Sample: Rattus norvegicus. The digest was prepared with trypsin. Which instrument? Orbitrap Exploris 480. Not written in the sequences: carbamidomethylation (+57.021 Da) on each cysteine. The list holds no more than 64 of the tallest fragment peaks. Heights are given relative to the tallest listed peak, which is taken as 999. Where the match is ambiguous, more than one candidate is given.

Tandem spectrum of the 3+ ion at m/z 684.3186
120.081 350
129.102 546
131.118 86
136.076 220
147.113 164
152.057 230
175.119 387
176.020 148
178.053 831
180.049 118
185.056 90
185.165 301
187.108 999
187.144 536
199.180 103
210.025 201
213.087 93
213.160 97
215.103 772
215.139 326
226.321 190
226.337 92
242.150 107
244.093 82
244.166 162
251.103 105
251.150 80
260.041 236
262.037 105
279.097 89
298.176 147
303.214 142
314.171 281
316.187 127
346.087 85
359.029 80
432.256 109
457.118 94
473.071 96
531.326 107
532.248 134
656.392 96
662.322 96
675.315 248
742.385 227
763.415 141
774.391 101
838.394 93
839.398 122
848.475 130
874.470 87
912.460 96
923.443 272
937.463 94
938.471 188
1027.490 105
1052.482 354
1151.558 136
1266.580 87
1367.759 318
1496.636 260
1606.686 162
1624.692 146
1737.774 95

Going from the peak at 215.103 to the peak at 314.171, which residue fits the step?
The two peaks differ by 99.068; this matches valine (V), residue mass 99.068.

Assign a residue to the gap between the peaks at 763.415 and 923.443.
Difference 160.028, in line with cysteine (C) with carbamidomethylation (residue mass 160.031).

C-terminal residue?
R, that is, arginine.

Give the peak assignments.
mz,ion
175.119,y1+
187.108,a2+
215.103,b2+
303.214,y2+
314.171,b3+
346.087,int. DDD
432.256,y3+
531.326,y4+
763.415,y6+
923.443,y7+
1052.482,y8+
1151.558,y9+
1266.580,y10+
1496.636,y12+
1606.686,y13-H2O+
1624.692,y13+
1737.774,y14+

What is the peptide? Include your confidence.
DVVIQDDDVECTMVEKR
Estimated confidence: 0.99

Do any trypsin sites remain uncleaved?
Total missed: 1 (after K16).

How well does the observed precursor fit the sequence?
-0.4 ppm, based on a calculated m/z of 684.3188.

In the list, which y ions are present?
y1, y2, y3, y4, y6, y7, y8, y9, y10, y12, y13 and y14.